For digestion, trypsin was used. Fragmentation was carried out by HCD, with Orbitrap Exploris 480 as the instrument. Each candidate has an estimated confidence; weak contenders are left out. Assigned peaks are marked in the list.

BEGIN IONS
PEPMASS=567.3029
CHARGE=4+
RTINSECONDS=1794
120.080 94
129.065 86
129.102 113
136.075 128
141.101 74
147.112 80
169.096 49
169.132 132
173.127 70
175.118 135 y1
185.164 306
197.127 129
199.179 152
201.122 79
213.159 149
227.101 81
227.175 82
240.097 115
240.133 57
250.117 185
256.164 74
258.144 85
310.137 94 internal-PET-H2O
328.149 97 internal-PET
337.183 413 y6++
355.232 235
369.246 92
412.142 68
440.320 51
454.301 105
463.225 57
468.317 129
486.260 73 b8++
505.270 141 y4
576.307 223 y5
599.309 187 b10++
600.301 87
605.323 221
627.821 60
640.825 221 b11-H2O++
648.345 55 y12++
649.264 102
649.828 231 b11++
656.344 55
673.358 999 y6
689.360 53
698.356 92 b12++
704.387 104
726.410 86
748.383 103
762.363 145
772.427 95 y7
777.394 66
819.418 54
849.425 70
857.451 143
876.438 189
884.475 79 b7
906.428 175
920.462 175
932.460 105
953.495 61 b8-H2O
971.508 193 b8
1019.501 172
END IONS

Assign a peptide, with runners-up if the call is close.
{"RKELEEVSPETPVVPATTQR": "very strong"}

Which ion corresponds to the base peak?
m/z 673.358: y6, the last 6 residues (PATTQR), charge 1+.

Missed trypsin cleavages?
2 (after R1 and K2).

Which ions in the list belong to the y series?
y1, y4, y5, y6, y7 and y12.

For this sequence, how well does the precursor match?
Against the calculated m/z of 567.3064, the error is -6.2 ppm.